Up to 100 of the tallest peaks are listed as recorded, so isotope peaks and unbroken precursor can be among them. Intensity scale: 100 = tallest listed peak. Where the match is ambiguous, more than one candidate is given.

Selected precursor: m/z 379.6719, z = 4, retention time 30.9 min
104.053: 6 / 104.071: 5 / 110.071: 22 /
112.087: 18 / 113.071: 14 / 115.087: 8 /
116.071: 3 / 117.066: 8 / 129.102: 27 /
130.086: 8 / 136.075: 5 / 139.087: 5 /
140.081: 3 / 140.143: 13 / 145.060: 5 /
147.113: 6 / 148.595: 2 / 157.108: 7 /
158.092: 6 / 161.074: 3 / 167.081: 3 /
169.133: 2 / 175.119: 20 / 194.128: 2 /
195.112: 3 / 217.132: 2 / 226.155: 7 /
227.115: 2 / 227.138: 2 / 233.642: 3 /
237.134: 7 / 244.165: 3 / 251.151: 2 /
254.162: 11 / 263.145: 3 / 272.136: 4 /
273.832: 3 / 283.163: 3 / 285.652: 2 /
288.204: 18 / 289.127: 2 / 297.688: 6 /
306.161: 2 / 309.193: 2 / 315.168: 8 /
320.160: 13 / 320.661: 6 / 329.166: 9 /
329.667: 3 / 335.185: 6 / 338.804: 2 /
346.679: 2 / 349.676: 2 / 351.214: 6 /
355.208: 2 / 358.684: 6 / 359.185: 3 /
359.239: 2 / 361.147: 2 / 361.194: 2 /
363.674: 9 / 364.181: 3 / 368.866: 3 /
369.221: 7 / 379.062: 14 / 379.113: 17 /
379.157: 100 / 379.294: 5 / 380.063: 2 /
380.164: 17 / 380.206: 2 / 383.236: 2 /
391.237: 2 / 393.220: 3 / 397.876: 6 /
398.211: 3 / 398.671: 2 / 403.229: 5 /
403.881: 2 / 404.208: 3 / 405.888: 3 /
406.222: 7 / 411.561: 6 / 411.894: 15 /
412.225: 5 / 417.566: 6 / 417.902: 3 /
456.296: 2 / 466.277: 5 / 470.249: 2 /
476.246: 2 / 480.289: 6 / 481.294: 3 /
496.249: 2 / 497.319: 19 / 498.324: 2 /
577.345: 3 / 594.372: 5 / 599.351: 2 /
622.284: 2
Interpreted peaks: 104.053 = imm. M, 112.087 = imm. R-NH3, 117.066 = a2, 129.102 = y1-H2O, 130.086 = y1-NH3, 145.060 = b2, 147.113 = y1, 226.155 = y2-H2O, 227.138 = y2-NH3, 244.165 = y2, 297.688 = y5++, 329.166 = b6-H3PO4++, 329.667 = b6-H3PO4++ M+1, 383.236 = y3-NH3, 480.289 = y4-NH3, 481.294 = y4-NH3 M+1, 497.319 = y4, 498.324 = y4 M+1, 577.345 = y5-NH3, 594.372 = y5
Sequence: SGMRS(ph)RS(ph)PPRPK
Conf.: 0.80
Lower-ranked matches: S(ph)GMRSRS(ph)PPRPK (0.15)
The peaks do not settle the modification site.
Organism: Homo sapiens
Measured neutral mass: 1514.658 Da

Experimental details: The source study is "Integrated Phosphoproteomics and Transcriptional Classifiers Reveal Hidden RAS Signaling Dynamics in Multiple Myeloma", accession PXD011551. Sample species: Homo sapiens. Phosphoproteomics of human multiple myeloma cell lines to study RAS-related signaling. Here two lines, MM.1S and AMO-1, are profiled in three biological replicates each, label-free. The sample: health: multiple myeloma; strain: MM.1S; extract: phosphopeptide enrichment (Fe3+-IMAC). Protease: trypsin. Instrument: Q Exactive Plus; fragmentation: HCD.